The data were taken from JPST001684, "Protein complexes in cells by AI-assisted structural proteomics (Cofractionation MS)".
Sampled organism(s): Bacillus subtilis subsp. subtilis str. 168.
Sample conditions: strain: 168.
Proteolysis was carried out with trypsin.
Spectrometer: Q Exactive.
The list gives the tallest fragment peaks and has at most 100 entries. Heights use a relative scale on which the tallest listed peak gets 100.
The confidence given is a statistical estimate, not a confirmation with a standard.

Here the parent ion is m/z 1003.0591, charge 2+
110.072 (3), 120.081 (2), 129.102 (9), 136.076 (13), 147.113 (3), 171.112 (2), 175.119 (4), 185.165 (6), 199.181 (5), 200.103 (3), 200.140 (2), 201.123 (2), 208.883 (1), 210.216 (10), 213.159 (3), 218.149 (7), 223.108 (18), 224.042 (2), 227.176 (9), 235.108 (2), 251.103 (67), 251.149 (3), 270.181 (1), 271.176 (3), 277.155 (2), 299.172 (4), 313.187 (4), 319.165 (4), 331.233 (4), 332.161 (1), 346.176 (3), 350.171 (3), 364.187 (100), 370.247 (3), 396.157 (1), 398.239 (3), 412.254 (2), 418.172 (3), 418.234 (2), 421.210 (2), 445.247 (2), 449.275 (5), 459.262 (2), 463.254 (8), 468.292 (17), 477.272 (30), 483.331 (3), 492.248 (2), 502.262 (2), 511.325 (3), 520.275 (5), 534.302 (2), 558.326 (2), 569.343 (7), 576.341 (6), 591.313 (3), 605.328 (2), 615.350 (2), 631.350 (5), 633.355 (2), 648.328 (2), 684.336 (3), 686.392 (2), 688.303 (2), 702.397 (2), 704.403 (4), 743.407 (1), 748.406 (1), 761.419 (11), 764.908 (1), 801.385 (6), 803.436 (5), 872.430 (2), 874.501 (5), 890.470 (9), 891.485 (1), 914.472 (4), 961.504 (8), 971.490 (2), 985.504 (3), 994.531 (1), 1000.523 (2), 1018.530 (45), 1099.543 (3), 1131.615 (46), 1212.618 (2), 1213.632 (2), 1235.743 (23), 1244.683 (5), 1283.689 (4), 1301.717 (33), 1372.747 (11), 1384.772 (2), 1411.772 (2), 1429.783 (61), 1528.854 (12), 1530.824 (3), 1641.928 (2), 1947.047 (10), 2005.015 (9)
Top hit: SYIIVGAGILGASTAYHLAK [0.99]
PTMs: none
Molecular formula: C93H149N23O26
Error: -0.4 ppm
Share of listed intensity explained: 78%
Backbone bonds with an ion: 18 of 19
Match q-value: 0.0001
Identified fragments:
* 147.113 = y1
* 218.149 = y2
* 331.233 = y3
* 468.292 = y4
* 631.350 = y5
* 702.397 = y6
* 803.436 = y7
* 890.470 = y8
* 961.504 = y9
* 1018.530 = y10
* 1131.615 = y11
* 1244.683 = y12
* 1301.717 = y13
* 1372.747 = y14
* 1429.783 = y15
* 1528.854 = y16
* 1641.928 = y17
* 251.103 = b2
* 364.187 = b3
* 477.272 = b4
* 576.341 = b5
* 633.355 = b6
* 704.403 = b7
* 761.419 = b8
* 874.501 = b9
* 129.102 = y1-H2O
* 200.140 = y2-H2O
* 201.123 = y2-NH3
* 1000.523 = y10-H2O
* 1283.689 = y13-H2O
* 1411.772 = y15-H2O
* 346.176 = b3-H2O
* 459.262 = b4-H2O
* 558.326 = b5-H2O
* 615.350 = b6-H2O
* 686.392 = b7-H2O
* 743.407 = b8-H2O
* 223.108 = a2
* 449.275 = a4
* 994.531 = parent-NH3 2+
* 171.112 = GI internal
* 185.165 = IV-CO internal
* 199.181 = II-CO internal
* 213.159 = IV internal
* 227.176 = II internal
* 235.108 = AY internal
* 251.149 = HL internal
* 270.181 = IVG internal
* 277.155 = YI internal
* 299.172 = GAGI internal
* 110.072 = immonium H
* 136.076 = immonium Y